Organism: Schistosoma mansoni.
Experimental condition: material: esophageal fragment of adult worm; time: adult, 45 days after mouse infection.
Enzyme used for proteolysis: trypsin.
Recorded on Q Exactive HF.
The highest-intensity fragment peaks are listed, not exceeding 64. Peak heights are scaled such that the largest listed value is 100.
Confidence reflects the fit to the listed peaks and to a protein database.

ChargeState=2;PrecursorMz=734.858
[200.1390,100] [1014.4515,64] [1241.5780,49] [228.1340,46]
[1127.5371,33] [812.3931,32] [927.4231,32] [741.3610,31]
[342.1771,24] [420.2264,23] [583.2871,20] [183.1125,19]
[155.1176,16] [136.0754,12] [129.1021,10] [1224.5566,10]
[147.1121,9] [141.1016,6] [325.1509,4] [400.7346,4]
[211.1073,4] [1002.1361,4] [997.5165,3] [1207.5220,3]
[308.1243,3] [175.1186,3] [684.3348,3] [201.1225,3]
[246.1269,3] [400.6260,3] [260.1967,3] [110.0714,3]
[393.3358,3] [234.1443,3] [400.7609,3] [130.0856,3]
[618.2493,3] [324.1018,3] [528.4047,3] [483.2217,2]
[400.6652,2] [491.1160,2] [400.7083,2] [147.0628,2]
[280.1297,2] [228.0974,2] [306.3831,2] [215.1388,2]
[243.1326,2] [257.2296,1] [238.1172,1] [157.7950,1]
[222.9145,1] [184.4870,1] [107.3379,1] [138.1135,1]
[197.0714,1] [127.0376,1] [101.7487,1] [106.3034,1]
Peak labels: 200.1390 (a2), 1014.4515 (y9), 1241.5780 (y11), 228.1340 (b2), 1127.5371 (y10), 812.3931 (y7), 927.4231 (y8), 741.3610 (y6), 342.1771 (b3), 420.2264 (y3), 583.2871 (y4), 183.1125 (internal LS-H2O), 136.0754 (Y immonium), 129.1021 (y1-H2O), 1224.5566 (y11-NH3), 147.1121 (y1), 325.1509 (b3-NH3), 211.1073 (b2-NH3), 684.3348 (y5), 201.1225 (internal LS), 260.1967 (y2), 130.0856 (y1-NH3), 324.1018 (internal YC[Carbamidomethyl])
Candidate: NINLSDAGTYC[Carbamidomethyl]IK
Probability: 99%
Competing matches: none
PTMs: carbamidomethylation on C11 | Share of listed intensity explained: 84% | Species: Schistosoma mansoni | Measured neutral mass: 1467.701 Da